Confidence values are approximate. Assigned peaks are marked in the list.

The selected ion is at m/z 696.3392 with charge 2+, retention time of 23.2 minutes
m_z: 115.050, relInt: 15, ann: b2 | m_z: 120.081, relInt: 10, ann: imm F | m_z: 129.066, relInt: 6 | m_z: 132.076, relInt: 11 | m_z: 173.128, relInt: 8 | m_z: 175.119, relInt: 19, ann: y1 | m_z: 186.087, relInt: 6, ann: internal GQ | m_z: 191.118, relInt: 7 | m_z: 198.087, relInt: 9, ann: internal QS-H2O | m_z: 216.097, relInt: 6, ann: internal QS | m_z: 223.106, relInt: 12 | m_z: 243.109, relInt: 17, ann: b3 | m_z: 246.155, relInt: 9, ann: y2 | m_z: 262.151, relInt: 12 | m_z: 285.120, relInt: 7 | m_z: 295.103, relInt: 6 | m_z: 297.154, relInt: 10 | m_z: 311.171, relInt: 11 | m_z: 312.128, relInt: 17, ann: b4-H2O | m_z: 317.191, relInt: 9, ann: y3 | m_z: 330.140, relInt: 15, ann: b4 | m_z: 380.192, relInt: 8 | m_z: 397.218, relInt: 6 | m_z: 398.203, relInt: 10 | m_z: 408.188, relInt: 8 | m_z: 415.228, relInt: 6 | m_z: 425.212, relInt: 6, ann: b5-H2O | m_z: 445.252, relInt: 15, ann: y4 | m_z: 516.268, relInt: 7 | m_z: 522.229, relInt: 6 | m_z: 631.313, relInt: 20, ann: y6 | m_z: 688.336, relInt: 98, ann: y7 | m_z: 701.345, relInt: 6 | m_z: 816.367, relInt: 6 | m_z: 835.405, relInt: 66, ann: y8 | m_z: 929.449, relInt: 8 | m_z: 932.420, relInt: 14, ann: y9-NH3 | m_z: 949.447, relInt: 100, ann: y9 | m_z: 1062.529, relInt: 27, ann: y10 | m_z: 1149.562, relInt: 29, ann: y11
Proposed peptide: GGQSLNFGGEQAAR 0.99
Molecular formula: C57H90N20O21
Share of listed intensity explained: 76%
Bond coverage: 11 of 13

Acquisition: Enzyme: trypsin. The mass spectrometer used was Q Exactive, with HCD as the fragmentation method.